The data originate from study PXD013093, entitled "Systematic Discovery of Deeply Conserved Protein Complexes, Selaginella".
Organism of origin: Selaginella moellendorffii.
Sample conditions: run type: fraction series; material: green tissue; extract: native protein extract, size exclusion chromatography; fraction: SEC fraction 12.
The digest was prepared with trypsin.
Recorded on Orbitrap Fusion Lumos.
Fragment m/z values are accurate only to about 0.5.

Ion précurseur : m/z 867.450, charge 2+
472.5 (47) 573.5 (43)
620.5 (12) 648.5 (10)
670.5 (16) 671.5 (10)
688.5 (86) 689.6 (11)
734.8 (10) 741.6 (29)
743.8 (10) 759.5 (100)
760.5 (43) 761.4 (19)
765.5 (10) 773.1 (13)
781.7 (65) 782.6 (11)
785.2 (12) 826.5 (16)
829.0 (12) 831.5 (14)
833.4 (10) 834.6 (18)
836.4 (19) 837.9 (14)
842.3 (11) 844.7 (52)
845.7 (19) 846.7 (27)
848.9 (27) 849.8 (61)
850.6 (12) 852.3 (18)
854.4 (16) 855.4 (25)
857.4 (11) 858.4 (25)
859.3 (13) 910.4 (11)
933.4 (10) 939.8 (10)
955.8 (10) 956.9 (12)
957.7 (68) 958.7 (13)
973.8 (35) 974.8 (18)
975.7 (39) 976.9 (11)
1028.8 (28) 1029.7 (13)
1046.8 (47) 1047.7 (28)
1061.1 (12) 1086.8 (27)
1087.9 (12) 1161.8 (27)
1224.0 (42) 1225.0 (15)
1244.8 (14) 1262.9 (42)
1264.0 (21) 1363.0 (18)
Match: ELEFELTLADTPISR
Confidence: very high
Elemental formula: C77H124N18O27
Matched intensity: 60%
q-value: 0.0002
Observed mass: 1732.885 Da
Assignments: y4 = 472.5 | y5 = 573.5 | a5 = 620.5 | b5 = 648.5 | y6 = 688.5 | y6 13C = 689.6 | y7-H2O = 741.6 | y7 = 759.5 | y7 13C = 760.5 | a7 = 834.6 | b7-H2O = 844.7 | b7-H2O 13C = 845.7 | b8-H2O = 957.7 | b8-H2O 13C = 958.7 | y9 = 973.8 | y9 13C = 974.8 | b8 = 975.7 | b8 13C = 976.9 | b9-H2O = 1028.8 | b9-H2O 13C = 1029.7 | b9 = 1046.8 | b9 13C = 1047.7 | y10 = 1086.8 | y10 13C = 1087.9 | b10 = 1161.8 | b11-H2O = 1244.8 | b11 = 1262.9 | b11 13C = 1264.0 | y12 = 1363.0